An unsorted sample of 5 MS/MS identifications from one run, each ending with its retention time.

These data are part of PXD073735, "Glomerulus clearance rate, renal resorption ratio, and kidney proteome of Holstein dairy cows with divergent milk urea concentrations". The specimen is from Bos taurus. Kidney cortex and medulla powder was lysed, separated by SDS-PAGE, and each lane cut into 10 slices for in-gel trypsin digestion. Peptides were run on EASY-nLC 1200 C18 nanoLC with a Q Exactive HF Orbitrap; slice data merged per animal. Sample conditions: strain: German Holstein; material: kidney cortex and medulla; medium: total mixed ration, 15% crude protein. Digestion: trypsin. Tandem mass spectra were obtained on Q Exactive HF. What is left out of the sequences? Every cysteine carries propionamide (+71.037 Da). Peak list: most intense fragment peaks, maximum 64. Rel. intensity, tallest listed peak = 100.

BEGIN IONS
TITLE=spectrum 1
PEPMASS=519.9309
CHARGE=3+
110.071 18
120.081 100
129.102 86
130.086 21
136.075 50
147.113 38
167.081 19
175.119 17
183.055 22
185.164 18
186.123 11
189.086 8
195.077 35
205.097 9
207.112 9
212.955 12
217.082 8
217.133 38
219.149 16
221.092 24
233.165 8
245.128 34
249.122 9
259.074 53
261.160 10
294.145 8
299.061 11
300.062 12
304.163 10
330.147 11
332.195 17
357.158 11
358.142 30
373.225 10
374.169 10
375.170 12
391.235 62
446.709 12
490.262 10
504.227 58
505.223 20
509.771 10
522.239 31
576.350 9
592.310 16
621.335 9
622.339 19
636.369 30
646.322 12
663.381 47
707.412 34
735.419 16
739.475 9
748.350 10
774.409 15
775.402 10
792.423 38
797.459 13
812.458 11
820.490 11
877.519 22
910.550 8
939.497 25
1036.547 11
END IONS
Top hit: QM[Oxidation]VFPFESGKPFK
How sure: 0.99
Annotated peaks:
| m/z | ion |
|---|---|
| 147.113 | y1 |
| 391.235 | y3 |
| 576.350 | y5 |
| 663.381 | y6 |
| 332.195 | y6++ |
| 792.423 | y7 |
| 939.497 | y8 |
| 1036.547 | y9 |
| 592.310 | y10++ |
| 375.170 | b3 |
| 522.239 | b4 |
| 129.102 | y1-H2O |
| 130.086 | y1-NH3 |
| 373.225 | y3-H2O |
| 774.409 | y7-H2O |
| 775.402 | y7-NH3 |
| 509.771 | y9-H2O++ |
| 259.074 | b2-NH3 |
| 357.158 | b3-H2O |
| 358.142 | b3-NH3 |
| 504.227 | b4-H2O |
| 748.350 | b6-H2O |
| 186.123 | internal-GK |
| 189.086 | internal-ES-CO |
| 217.082 | internal-ES |
| 217.133 | internal-FP-CO |
| 245.128 | internal-FP |
| 374.169 | internal-PFE |
| 646.322 | internal-PFESGK |
| 120.081 | imm. F |
RT (min): 53.5

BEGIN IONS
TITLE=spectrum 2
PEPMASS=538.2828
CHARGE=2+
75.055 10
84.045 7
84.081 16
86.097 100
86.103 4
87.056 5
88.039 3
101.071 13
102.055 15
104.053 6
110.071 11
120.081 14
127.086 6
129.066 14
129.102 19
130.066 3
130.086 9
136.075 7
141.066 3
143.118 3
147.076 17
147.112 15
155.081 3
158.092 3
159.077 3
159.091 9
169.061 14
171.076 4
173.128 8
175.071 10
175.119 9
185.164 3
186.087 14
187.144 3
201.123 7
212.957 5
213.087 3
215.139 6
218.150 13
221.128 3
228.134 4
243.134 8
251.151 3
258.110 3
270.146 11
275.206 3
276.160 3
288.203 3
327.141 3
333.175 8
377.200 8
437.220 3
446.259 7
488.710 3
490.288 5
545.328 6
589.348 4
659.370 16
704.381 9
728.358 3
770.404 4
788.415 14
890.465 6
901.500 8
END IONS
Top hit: SSLENVLDAK
How sure: 0.99
Annotated peaks:
| m/z | ion |
|---|---|
| 147.112 | y1 |
| 218.150 | y2 |
| 333.175 | y3 |
| 446.259 | y4 |
| 545.328 | y5 |
| 659.370 | y6 |
| 788.415 | y7 |
| 901.500 | y8 |
| 175.071 | b2 |
| 129.102 | y1-H2O |
| 130.086 | y1-NH3 |
| 201.123 | y2-NH3 |
| 770.404 | y7-H2O |
| 270.146 | b3-H2O |
| 147.076 | a2 |
| 215.139 | internal-LE-CO |
| 243.134 | internal-LE |
| 84.045 | imm. E-H2O |
| 84.081 | imm. K-NH3 |
| 86.097 | imm. L/I |
| 87.056 | imm. N |
| 88.039 | imm. D |
| 102.055 | imm. E |
RT (min): 48.5

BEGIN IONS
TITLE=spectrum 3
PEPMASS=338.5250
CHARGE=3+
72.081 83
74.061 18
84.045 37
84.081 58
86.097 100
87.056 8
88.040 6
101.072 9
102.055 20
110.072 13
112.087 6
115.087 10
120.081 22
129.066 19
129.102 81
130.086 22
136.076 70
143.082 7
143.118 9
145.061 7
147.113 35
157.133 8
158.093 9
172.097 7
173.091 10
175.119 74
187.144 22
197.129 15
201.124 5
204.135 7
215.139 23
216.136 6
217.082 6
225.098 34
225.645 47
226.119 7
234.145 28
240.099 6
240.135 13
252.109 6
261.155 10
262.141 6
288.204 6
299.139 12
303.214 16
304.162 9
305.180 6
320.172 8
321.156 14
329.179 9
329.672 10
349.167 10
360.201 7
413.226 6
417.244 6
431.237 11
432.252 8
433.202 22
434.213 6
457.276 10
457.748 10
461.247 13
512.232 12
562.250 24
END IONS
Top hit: VAEKEPVNK
How sure: 0.95
Annotated peaks:
| m/z | ion |
|---|---|
| 147.113 | y1 |
| 74.061 | y1++ |
| 261.155 | y2 |
| 457.276 | y4 |
| 457.748 | y8++ |
| 129.102 | y1-H2O |
| 130.086 | y1-NH3 |
| 413.226 | y7-H2O++ |
| 143.118 | a2 |
| 72.081 | imm. V |
| 84.045 | imm. E-H2O |
| 84.081 | imm. K-NH3 |
| 87.056 | imm. N |
| 102.055 | imm. E |
RT (min): 8.7

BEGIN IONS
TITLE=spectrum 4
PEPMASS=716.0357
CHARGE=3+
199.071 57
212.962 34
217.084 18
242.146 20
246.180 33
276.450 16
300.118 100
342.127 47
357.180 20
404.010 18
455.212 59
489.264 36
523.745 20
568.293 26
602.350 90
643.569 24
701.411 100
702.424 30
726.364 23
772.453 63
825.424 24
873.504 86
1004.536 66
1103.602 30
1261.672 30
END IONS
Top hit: DTTPDELLSAVMTAVLQDVK
How sure: 0.99
Annotated peaks:
| m/z | ion |
|---|---|
| 246.180 | y2 |
| 489.264 | y4 |
| 602.350 | y5 |
| 701.411 | y6 |
| 772.453 | y7 |
| 873.504 | y8 |
| 1004.536 | y9 |
| 1103.602 | y10 |
| 1261.672 | y12 |
| 217.084 | b2 |
| 199.071 | b2-H2O |
| 300.118 | b3-H2O |
| 242.146 | internal-LQ |
| 342.127 | internal-PDE |
| 455.212 | internal-PDEL |
| 568.293 | internal-PDELL |
RT (min): 91.2

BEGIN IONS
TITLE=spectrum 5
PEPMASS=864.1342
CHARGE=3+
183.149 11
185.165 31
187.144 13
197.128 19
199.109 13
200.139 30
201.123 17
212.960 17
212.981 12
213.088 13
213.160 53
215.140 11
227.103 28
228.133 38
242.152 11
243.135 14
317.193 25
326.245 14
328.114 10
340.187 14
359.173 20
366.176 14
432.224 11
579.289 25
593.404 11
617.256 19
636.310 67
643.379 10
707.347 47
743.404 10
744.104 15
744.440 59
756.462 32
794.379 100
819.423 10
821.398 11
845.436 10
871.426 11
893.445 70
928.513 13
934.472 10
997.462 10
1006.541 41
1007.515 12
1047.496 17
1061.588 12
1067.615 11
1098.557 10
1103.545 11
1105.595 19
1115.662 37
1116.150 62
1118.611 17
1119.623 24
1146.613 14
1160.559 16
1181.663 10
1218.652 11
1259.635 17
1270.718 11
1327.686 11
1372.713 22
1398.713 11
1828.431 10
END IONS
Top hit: LVLPVAYEFNPELVLVSAGFDAAR
How sure: 0.99
Annotated peaks:
| m/z | ion |
|---|---|
| 317.193 | y3 |
| 432.224 | y4 |
| 579.289 | y5 |
| 636.310 | y6 |
| 707.347 | y7 |
| 794.379 | y8 |
| 893.445 | y9 |
| 1006.541 | y10 |
| 1105.595 | y11 |
| 213.160 | b2 |
| 326.245 | b3 |
| 593.404 | b6 |
| 756.462 | b7 |
| 1146.613 | b10 |
| 1372.713 | b12 |
| 185.165 | a2 |
| 197.128 | internal-PV |
| 199.109 | internal-PE-CO |
| 215.140 | internal-EL-CO |
| 227.103 | internal-PE |
| 243.135 | internal-EL |
| 340.187 | internal-PEL |
| 359.173 | internal-FNP |
RT (min): 87.2